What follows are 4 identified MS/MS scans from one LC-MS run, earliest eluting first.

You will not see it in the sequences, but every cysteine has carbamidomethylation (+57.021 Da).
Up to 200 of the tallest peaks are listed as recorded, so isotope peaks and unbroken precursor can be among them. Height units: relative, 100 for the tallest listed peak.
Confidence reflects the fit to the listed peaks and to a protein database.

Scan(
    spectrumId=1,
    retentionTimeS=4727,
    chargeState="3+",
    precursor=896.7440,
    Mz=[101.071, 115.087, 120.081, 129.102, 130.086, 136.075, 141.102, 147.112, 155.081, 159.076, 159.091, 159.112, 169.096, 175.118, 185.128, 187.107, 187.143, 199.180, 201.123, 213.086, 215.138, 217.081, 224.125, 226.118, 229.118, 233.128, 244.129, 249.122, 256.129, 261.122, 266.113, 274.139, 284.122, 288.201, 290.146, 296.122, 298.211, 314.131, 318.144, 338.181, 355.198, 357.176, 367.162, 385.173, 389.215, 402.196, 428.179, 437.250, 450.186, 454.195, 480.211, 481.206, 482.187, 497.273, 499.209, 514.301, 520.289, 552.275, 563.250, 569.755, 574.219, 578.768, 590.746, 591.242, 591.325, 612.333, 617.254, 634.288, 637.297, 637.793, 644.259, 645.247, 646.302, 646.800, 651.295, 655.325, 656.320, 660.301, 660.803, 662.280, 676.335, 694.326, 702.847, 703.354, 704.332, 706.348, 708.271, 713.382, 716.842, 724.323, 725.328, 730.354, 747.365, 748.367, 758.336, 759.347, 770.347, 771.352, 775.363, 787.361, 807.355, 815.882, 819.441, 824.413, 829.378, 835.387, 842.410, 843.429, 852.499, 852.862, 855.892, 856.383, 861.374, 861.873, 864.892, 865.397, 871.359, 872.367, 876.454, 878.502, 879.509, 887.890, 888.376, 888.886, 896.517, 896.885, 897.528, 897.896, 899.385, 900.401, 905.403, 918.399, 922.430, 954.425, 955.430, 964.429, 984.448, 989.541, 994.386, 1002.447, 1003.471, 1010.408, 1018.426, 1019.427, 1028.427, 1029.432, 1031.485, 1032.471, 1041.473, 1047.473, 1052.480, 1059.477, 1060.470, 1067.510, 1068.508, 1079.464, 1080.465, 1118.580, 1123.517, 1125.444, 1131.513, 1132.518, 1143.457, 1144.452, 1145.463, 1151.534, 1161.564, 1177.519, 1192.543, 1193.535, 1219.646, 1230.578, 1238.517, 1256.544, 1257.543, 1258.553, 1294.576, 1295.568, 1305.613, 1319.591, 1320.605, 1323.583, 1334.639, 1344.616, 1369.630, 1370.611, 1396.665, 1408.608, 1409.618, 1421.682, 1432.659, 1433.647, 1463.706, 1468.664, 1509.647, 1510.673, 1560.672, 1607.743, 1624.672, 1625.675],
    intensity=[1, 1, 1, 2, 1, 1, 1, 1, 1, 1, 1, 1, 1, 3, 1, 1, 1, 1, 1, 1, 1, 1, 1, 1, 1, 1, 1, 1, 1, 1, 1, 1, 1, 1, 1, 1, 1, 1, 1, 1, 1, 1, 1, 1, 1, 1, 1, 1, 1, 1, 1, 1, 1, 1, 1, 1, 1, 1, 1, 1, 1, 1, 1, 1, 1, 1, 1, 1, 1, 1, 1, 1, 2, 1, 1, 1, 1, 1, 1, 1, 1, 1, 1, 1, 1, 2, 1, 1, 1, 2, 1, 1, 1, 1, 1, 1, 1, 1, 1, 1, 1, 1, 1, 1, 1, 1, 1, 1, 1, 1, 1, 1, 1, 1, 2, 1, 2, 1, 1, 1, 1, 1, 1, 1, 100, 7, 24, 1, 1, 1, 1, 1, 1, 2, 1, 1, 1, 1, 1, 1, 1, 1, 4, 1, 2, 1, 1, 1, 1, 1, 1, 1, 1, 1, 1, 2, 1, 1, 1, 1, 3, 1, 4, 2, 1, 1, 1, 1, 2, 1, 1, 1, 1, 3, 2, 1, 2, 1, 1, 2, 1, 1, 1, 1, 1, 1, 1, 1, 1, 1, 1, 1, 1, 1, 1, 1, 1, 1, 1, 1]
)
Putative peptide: ASDKPLTECGPYILDEEDAM(ox)VYR [99%]
Chemical formula: C115H178N28O42S2
Neutral mass: 2687.210 Da
Residues the ladder does not order: A1-S2, D3-K4, P5-L6, A19-M20
Peak annotations:
1143.457,y9
175.118,y1
1256.544,y10
1192.543,y10-CH4SO
1028.427,y8
706.348,y6-CH4SO
1319.591,b12
1079.464,y9-CH4SO
1257.543,y10 13C
1144.452,y9 13C
1059.477,b10
770.347,y6
899.385,y7
655.325,y5
338.181,y2
136.075,immonium Y
385.173,b4-NH3
660.301,b12²⁺
1320.605,b12 13C
758.336,y12-NH3²⁺
1369.630,y11
835.387,y7-CH4SO
1029.432,y8 13C
651.295,b12-H2O²⁺
713.382,b7
1080.465,y9-CH4SO 13C
1002.447,b9
1145.463,y9 13C2
578.768,b11²⁺
1432.659,b13
771.352,y6 13C
612.333,b6
437.250,y3
842.410,b8
591.325,y5-CH4SO
318.144,internal-GPY
964.429,y8-CH4SO
1031.485,a10
660.803,b12²⁺ 13C
716.842,b13²⁺
1125.444,y9-H2O
569.755,b11-H2O²⁺
402.196,b4
1010.408,y8-H2O
824.413,b8-H2O
1238.517,y10-H2O
520.289,y4-CH4SO
1041.473,b10-H2O
984.448,b9-H2O
159.076,b2
1258.553,y10 13C2

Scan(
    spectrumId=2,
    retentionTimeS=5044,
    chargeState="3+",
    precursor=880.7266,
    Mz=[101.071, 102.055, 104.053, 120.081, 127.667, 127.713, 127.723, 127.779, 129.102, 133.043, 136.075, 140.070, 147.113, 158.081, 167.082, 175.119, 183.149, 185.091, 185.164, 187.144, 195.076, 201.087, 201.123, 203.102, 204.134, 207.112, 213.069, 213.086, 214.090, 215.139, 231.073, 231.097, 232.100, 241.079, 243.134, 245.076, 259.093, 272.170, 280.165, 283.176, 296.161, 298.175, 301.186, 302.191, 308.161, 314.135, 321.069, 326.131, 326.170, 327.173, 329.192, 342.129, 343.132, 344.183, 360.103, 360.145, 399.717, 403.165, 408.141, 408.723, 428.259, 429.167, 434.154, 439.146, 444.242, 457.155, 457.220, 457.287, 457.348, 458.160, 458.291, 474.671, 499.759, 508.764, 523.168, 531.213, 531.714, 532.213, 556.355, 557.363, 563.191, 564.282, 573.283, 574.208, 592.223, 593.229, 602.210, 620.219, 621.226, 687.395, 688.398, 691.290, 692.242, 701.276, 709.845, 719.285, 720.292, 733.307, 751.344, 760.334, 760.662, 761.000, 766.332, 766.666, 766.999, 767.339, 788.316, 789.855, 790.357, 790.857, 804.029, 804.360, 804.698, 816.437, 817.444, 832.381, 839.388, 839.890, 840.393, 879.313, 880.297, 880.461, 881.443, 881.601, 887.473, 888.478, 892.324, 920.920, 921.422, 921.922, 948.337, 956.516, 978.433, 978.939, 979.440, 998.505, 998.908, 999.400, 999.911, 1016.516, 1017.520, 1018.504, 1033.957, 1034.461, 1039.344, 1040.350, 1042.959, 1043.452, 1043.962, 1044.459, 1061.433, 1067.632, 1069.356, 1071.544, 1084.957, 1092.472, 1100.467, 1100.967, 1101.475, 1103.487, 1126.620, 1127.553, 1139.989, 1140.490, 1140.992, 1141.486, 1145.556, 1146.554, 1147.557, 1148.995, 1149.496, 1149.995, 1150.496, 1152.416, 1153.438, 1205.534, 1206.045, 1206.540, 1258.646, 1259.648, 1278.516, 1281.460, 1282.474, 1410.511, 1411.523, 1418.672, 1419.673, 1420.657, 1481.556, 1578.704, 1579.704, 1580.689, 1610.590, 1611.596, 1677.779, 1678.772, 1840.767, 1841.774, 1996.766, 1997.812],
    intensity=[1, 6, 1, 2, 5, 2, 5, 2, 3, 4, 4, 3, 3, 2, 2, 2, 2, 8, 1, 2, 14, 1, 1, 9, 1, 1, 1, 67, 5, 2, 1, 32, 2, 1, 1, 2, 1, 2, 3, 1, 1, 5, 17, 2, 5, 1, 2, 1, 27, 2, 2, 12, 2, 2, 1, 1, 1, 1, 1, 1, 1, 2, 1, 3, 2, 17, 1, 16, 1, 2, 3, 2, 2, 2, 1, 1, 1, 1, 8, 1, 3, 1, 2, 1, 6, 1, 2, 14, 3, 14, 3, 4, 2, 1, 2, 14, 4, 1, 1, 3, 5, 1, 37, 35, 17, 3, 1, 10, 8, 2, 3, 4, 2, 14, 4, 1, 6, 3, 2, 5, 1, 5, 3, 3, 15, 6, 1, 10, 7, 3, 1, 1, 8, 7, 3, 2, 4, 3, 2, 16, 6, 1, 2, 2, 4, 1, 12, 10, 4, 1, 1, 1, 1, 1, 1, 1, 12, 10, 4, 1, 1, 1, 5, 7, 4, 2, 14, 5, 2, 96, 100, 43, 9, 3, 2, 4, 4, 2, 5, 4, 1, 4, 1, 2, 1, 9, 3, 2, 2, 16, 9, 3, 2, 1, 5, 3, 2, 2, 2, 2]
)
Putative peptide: ETIPDEDYVCCLEEAEMVRPGK [99%]
Chemical formula: C110H174N28O41S3
Neutral mass: 2639.158 Da
Residues the ladder does not order: E1-T2
Peak annotations:
1149.496,y19²⁺ 13C
1148.995,y19²⁺
213.086,b2-H2O
1149.995,y19²⁺ 13C2
766.332,y19³⁺
766.666,y19³⁺ 13C
231.097,b2
326.170,b3-H2O
766.999,y19³⁺ 13C2
301.186,y3
457.155,internal-PDED
1578.704,y13
457.287,y4
1016.516,y9
887.473,y8
1145.556,y10
719.285,internal-PDEDYV
687.395,y6
620.219,internal-PDEDY
816.437,y7
342.129,internal-PDE
1100.467,y18²⁺
1042.959,y17²⁺
1100.967,y18²⁺ 13C
920.920,y15²⁺
789.855,y13²⁺
1043.452,y17²⁺ 13C
1579.704,y13 13C
1150.496,y19²⁺ 13C3
203.102,a2
1418.672,y12
978.433,y16²⁺
790.357,y13²⁺ 13C
556.355,y5
978.939,y16²⁺ 13C
1140.490,y19-H2O²⁺ 13C
921.422,y15²⁺ 13C
839.388,y14²⁺
102.055,a1
1017.520,y9 13C
888.478,y8 13C
1146.554,y10 13C
1677.779,y14
1258.646,y11
1139.989,y19-H2O²⁺
214.090,b2-H2O 13C
1140.992,y19-H2O²⁺ 13C2
817.444,y7 13C
1043.962,y17²⁺ 13C2
1206.045,y20²⁺ 13C
720.292,internal-PDEDYV 13C
1101.475,y18²⁺ 13C2
804.360,y20³⁺ 13C
133.043,immonium C(cam)
1205.534,y20²⁺
136.075,immonium Y
1259.648,y11 13C
1419.673,y12 13C
1678.772,y14 13C
839.890,y14²⁺ 13C
621.226,internal-PDEDY 13C
563.191,internal-CCLE
129.102,y1-H2O
147.113,y1
921.922,y15²⁺ 13C2
804.029,y20³⁺
979.440,y16²⁺ 13C2
767.339,y19³⁺ 13C3
458.291,y4 13C
688.398,y6 13C
327.173,b3-H2O 13C
1141.486,y19-H2O²⁺ 13C3
804.698,y20³⁺ 13C2
344.183,b3
840.393,y14²⁺ 13C2
1034.461,y17-H2O²⁺ 13C
321.069,internal-CC
1147.557,y10 13C2
302.191,y3 13C
187.144,internal-TI-CO
790.857,y13²⁺ 13C2
508.764,y9²⁺
998.505,y9-H2O
1206.540,y20²⁺ 13C2
499.759,y9-H2O²⁺
245.076,internal-DE
232.100,b2 13C
444.242,y8²⁺
709.845,y12²⁺
1033.957,y17-H2O²⁺
573.283,y10²⁺
343.132,internal-PDE 13C
215.139,internal-TI
243.134,internal-LE
1127.553,y10-H2O
523.168,internal-DEDY
1044.459,y17²⁺ 13C3
564.282,y10-H2O²⁺
399.717,y7-H2O²⁺
201.087,internal-EA
204.134,y2
434.154,internal-CCL
408.141,internal-EDY
557.363,y5 13C
104.053,immonium M
360.103,internal-DED
283.176,y3-H2O
403.165,internal-CLE
259.093,internal-EE
408.723,y7²⁺
241.079,internal-EE-H2O

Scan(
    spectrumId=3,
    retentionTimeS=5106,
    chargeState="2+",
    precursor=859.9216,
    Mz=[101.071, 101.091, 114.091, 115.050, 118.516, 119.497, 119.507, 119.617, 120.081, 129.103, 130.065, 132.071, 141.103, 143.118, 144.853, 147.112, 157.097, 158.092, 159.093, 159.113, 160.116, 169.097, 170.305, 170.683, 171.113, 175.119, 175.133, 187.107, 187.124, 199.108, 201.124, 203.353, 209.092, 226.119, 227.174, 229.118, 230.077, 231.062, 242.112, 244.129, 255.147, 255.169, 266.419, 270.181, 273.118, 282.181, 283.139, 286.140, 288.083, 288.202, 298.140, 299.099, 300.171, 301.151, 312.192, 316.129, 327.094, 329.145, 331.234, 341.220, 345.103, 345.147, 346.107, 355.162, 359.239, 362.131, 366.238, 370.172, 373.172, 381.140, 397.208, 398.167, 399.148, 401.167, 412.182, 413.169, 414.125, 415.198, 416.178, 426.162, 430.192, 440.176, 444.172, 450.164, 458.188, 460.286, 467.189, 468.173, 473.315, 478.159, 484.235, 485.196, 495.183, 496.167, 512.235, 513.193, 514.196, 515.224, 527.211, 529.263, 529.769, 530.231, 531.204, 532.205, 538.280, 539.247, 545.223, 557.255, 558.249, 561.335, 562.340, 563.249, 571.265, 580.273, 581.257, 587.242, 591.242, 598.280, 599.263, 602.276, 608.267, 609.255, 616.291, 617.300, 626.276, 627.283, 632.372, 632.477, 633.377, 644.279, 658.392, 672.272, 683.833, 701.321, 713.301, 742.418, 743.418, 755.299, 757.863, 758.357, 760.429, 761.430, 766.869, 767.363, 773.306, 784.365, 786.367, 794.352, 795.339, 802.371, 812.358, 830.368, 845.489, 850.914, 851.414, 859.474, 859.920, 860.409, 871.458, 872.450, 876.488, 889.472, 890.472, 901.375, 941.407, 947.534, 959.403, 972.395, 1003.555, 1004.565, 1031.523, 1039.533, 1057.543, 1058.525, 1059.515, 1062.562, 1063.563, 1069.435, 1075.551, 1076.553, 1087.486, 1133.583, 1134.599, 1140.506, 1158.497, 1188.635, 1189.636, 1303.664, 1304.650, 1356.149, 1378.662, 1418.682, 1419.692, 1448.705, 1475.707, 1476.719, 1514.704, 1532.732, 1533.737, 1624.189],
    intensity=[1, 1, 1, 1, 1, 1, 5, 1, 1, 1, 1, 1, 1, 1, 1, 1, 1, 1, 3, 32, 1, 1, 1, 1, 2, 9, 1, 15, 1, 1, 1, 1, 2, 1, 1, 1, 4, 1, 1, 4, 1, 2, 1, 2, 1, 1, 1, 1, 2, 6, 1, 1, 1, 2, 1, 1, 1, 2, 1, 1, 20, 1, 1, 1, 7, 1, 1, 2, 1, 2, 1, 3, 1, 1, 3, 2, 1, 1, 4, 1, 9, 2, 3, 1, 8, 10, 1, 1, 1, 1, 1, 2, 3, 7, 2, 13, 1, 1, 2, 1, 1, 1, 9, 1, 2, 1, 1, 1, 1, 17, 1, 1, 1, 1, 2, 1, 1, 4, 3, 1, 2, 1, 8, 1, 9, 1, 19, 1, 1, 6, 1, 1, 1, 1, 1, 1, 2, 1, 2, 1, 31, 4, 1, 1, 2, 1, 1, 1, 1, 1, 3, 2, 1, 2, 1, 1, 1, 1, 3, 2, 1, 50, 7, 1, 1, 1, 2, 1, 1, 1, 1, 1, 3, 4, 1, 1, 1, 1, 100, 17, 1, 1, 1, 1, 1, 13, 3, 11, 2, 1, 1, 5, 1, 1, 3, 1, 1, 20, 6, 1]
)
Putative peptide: SVGGDDIWEQATTALR [99%]
Chemical formula: C73H115N21O27
Neutral mass: 1717.829 Da
Residues the ladder does not order: S1-V2
Peak annotations:
1075.551,y9
889.472,y8
159.113,a2
760.429,y7
345.103,internal-GGDD
1532.732,y14
632.372,y6
1076.553,y9 13C
561.335,y5
187.107,b2
1188.635,y10
513.193,b6-H2O
1303.664,y11
460.286,y4
175.119,y1
430.192,internal-EQAT
531.204,b6
626.276,b7-H2O
359.239,y3
890.472,y8 13C
1533.737,y14 13C
288.202,y2
1418.682,y12
1058.525,y9-NH3
416.178,b5
244.129,b3
230.077,internal-GGD
761.430,y7 13C
398.167,b5-H2O
1475.707,y13
812.358,b8-H2O
159.093,immonium W
1057.543,y9-H2O
1189.636,y10 13C
871.458,y8-H2O
850.914,p-H2O²⁺
329.145,internal-EQA
830.368,b8
288.083,internal-GDD
959.403,b9
757.863,y14-H2O²⁺
538.280,y9²⁺
301.151,b4
872.450,y8-NH3
201.124,internal-DI-CO
859.920,p²⁺
742.418,y7-H2O
633.377,y6 13C
562.340,y5 13C
802.371,a8
229.118,internal-DI
316.129,internal-WE
300.171,internal-IW
231.062,internal-DD
226.119,b3-H2O
1419.692,y12 13C
851.414,p-H2O²⁺ 13C
766.869,y14²⁺
1476.719,y13 13C
346.107,internal-GGDD 13C
514.196,b6-H2O 13C
283.139,b4-H2O
158.092,y1-NH3
115.050,internal-GG
941.407,b9-H2O
1158.497,b11
129.103,internal-VG-CO
532.205,b6 13C
401.167,internal-GDDI
169.097,b2-H2O
101.071,immonium Q
415.198,internal-DIW
160.116,a2 13C
627.283,b7-H2O 13C
515.224,internal-WEQA
157.097,internal-VG
Another precursor seems to contribute: GLVADEADAFAANAAALK, 2+, precursor 859.44. Ions: y1 147.112, b2 171.113, b3 270.181, y3 331.234, b4 341.220, y7 658.392, y9 876.488, y10 947.534, y11 1062.562, y15 1448.705

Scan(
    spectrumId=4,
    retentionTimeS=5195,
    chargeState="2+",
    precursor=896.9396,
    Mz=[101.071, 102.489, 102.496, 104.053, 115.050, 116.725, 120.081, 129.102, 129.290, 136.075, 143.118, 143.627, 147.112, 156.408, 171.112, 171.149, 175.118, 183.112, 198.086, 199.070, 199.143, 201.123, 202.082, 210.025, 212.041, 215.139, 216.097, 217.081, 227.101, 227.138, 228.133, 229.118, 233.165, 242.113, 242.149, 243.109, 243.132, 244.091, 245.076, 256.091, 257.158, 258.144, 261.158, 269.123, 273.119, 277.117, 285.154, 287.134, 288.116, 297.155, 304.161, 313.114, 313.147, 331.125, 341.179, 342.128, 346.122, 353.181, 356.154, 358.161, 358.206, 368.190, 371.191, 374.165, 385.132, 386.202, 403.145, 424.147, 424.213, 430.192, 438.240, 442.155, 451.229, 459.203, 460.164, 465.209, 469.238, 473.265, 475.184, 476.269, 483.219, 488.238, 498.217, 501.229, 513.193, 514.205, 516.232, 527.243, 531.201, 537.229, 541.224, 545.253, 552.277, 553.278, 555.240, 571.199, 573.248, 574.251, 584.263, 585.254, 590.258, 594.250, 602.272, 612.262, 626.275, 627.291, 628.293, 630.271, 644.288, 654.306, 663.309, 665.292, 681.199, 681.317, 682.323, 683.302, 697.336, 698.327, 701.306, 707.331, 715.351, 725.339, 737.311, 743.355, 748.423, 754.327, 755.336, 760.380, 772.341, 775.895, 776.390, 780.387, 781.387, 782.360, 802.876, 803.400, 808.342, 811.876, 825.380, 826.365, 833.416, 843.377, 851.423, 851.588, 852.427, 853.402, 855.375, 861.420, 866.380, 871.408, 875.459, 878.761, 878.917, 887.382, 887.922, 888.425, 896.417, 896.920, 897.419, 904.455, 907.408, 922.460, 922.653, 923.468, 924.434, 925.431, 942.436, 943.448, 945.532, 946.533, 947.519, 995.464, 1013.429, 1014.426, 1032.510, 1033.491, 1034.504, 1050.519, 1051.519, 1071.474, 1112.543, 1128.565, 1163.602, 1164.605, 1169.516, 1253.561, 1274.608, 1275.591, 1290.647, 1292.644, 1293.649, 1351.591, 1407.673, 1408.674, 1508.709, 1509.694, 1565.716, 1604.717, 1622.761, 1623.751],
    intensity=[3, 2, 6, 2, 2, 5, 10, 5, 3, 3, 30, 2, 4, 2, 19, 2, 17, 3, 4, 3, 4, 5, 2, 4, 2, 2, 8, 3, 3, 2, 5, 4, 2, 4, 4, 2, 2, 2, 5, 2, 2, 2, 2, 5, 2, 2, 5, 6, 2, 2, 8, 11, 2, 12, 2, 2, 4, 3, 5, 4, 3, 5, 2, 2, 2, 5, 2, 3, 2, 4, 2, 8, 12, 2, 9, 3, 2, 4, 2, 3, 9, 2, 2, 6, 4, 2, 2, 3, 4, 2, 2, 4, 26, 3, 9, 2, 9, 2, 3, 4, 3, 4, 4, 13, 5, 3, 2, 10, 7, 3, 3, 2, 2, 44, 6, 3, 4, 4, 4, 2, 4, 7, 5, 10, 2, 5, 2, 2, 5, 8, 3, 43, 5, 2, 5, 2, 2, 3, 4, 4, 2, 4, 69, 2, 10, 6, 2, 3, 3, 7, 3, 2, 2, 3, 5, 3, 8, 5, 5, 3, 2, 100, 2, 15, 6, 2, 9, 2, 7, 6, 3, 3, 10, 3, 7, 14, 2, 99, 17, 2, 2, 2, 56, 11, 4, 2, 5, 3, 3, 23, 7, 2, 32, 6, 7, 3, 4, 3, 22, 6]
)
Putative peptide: AVGGTDELQAAVETFER [99%]
Chemical formula: C76H121N21O29
Neutral mass: 1791.865 Da
Residues the ladder does not order: none
Peak annotations:
922.460,y8
1050.519,y9
851.423,y7
1163.602,y10
681.317,y5
780.387,y6
1407.673,y12
143.118,a2
552.277,y4
1292.644,y11
1622.761,y15
171.112,b2
175.118,y1
1051.519,y9 13C
923.468,y8 13C
1033.491,y9-NH3
612.262,b7-H2O
331.125,internal-GGTD
451.229,y3
1164.605,y10 13C
120.081,immonium F
743.355,b8
852.427,y7 13C
630.271,b7
483.219,b6-H2O
304.161,y2
216.097,internal-GGT
725.339,b8-H2O
1032.510,y9-H2O
871.408,b9
1293.649,y11 13C
1508.709,y13
924.434,b10-H2O
682.323,y5 13C
501.229,b6
1408.674,y12 13C
287.134,y2-NH3
1623.751,y15 13C
853.402,b9-H2O
802.876,y15-H2O²⁺
781.387,y6 13C
386.202,b5
285.154,b4
228.133,b3
245.076,internal-DE
368.190,b5-H2O
201.123,internal-VE-CO
229.118,internal-VE
358.161,internal-DEL
346.122,internal-TDE
602.272,a7
242.149,internal-LQ
198.086,internal-GGT-H2O
217.081,internal-TD
861.420,y16²⁺
663.309,y5-H2O
811.876,y15²⁺
358.206,a5
353.181,internal-ELQ-H2O
199.070,internal-TD-H2O
553.278,y4 13C
904.455,y8-H2O
101.071,immonium Q
277.117,internal-FE
215.139,internal-EL-CO
403.145,internal-GTDE
925.431,b10-H2O 13C
833.416,y7-H2O
115.050,internal-GG
257.158,a4
371.191,internal-ELQ
243.132,internal-EL

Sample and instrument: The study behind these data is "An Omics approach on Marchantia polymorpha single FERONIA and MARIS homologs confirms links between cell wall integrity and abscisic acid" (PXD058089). The sample analysed here came from Marchantia polymorpha. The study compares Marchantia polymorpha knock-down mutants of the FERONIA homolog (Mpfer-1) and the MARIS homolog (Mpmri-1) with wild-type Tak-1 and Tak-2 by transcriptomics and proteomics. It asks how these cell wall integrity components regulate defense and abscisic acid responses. Conditions of this sample: run type: fraction series; material: thallus with rhizoids; pooled conditions: Tak-1, Tak-2, Mpfer-1, Mpmri-1; extract: strong cation exchange fractionation; fraction: SCX fraction 6. Cleaved with trypsin. The measurements used Q Exactive Plus as the mass spectrometer and HCD for fragmentation.